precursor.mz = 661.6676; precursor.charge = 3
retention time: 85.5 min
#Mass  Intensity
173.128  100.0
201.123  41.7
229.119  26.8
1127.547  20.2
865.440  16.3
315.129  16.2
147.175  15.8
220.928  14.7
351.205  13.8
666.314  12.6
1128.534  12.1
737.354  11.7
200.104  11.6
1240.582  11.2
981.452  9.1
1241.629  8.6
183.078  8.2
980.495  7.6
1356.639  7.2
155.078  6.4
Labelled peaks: 351.205 [y3], 666.314 [y5], 737.354 [y6], 865.440 [y7], 980.495 [y8], 1127.547 [y9], 201.123 [b2], 173.128 [a2], 200.104 [internal-AQ], 229.119 [internal-VE], 315.129 [internal-AQD]
Interpretation: TVVEAQDIFDKAWEGFK
Estimated probability: 90%
Modified residues: none
Formula: C92H135N21O28
Calculated monoisotopic mass: 1981.9785 Da
Precursor mass error: +1.2 ppm
Intensity explained: 75%
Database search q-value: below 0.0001
Protein: Formate acetyltransferase (pflB, A0A0H2ZQE4)
Organism: Streptococcus pneumoniae
Measured neutral mass: 1981.981 Da
Stretches of unproven order: T1-V2, V3-I8, W13-E14, G15-K17

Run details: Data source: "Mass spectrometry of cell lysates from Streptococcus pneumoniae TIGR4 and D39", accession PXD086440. The study covers Streptococcus pneumoniae TIGR4 and Streptococcus pneumoniae D39. Recorded for this sample: strain: TIGR4; genotype: wild type; material: cell lysate; extract: size-exclusion fractions 4-5, >10 kDa, SDS-PAGE band. enzyme=trypsin. Mass spectrometer: Q Exactive HF.